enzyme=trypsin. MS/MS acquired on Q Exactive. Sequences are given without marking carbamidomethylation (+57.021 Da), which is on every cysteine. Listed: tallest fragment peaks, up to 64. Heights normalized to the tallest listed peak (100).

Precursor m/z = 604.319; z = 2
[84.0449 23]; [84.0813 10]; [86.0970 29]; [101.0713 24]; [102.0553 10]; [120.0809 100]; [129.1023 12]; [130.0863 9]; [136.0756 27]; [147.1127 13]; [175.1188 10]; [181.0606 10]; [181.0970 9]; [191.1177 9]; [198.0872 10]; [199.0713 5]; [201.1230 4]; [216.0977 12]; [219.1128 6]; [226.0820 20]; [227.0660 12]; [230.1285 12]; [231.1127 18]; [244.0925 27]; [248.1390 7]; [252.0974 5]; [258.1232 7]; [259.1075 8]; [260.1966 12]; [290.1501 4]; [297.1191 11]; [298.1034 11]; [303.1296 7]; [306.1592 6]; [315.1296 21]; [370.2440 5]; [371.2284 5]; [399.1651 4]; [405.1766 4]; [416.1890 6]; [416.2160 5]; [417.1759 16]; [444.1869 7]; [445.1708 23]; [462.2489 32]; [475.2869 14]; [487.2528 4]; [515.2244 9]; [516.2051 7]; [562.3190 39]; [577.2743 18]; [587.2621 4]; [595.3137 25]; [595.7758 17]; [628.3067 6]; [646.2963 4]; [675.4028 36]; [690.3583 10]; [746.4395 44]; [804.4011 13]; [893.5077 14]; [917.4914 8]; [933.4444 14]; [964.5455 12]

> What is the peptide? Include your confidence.
QDAFALSSQLK
Confidence: 0.99

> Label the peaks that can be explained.
147.1127  y1
260.1966  y2
475.2869  y4
562.3190  y5
675.4028  y6
746.4395  y7
893.5077  y8
964.5455  y9
244.0925  b2
315.1296  b3
129.1023  y1-H2O
130.0863  y1-NH3
370.2440  y3-H2O
371.2284  y3-NH3
226.0820  b2-H2O
227.0660  b2-NH3
297.1191  b3-H2O
298.1034  b3-NH3
444.1869  b4-H2O
445.1708  b4-NH3
515.2244  b5-H2O
516.2051  b5-NH3
628.3067  b6-H2O
101.0713  a1
216.0977  a2
595.3137  p-H2O(2+)
191.1177  int. AF-CO
201.1230  int. LS
219.1128  int. AF
290.1501  int. AFA
303.1296  int. SSQ
416.2160  int. LSSQ
84.0449  immonium Q-NH3
84.0813  immonium K-NH3
86.0970  immonium L/I
120.0809  immonium F
Probable co-eluting peptide: QFENLDGVMR (2+, m/z 604.79): y1 175.1188, y2 306.1592, b3 405.1766, y4 462.2489, y5 577.2743, y6 690.3583, y7 804.4011, y8 933.4444